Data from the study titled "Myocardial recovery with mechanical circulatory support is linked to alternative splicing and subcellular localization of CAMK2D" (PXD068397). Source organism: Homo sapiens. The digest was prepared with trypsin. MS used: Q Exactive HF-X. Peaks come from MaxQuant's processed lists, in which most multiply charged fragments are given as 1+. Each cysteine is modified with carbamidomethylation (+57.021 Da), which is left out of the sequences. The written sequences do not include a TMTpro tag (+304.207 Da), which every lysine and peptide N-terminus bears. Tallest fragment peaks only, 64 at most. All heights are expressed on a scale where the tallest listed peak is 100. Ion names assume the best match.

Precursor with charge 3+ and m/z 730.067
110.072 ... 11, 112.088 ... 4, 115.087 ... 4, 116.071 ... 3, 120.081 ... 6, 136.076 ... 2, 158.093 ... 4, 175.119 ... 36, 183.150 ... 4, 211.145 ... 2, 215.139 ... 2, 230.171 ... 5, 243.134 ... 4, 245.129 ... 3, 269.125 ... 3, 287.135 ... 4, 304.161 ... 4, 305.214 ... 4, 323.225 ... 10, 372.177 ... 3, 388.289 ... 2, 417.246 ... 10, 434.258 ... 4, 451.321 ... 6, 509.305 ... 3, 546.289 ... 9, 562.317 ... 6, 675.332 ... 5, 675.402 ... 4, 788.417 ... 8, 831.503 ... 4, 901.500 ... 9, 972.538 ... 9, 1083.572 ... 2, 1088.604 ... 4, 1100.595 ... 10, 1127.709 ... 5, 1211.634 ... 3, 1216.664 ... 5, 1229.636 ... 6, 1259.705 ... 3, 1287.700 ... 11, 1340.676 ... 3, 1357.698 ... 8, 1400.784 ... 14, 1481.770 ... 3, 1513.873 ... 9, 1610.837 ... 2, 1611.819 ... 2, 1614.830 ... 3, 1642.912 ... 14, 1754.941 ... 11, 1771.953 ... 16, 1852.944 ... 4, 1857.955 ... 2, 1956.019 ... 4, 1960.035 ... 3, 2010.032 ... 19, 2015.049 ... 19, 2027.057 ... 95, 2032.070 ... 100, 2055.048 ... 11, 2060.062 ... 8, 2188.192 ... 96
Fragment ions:
- imm(R-NH3), 112.088
- y1-NH3, 158.093
- y1, 175.119
- y2-NH3, 287.135
- y2, 304.161
- cleaved tag, 305.214
- internal LEE, 372.177
- y3, 417.246
- b1, 434.258
- y4, 546.289
- b2, 562.317
- y5, 675.332
- b3, 675.402
- y6, 788.417
- b4, 831.503
- y7, 901.500
- y8, 972.538
- y9-NH3, 1083.572
- b6, 1088.604
- y9, 1100.595
- y10-H2O, 1211.634
- b7, 1216.664
- y10, 1229.636
- a8, 1259.705
- b8, 1287.700
- y11-NH3, 1340.676
- y11, 1357.698
- b9, 1400.784
- b10, 1513.873
- b11, 1642.912
- y14, 1754.941
- b12, 1771.953
- parent, 2188.192
Interpretation: EQLRQEQALLEEIER (confident)
Formula: C87[13C]7H159N25[15N]2O32
Share of listed intensity explained: 49%
Backbone bonds with an ion: 14 of 14
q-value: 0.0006
Protein: Plectin (PLEC, Q15149)
Residues: 1383-1397
Taxon: Homo sapiens
Residues the ladder does not order: none